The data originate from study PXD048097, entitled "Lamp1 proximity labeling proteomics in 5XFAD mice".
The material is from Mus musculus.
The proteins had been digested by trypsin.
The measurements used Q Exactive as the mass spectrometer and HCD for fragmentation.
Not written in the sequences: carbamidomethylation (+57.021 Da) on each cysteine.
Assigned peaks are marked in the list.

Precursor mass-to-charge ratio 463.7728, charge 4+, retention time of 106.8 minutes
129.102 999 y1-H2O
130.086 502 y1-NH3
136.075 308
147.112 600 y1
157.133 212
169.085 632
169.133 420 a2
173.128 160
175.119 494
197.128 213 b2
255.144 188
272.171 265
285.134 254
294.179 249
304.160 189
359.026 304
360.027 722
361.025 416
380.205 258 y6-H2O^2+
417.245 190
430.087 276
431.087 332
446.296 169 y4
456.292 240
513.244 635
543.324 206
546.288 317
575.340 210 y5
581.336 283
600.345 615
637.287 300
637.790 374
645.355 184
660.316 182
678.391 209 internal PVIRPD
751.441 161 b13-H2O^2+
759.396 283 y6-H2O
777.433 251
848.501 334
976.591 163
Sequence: VPVIRPDVAKW[Oxidation]ELSVK
Match confidence: long shot
Neutral mass: 1851.062 Da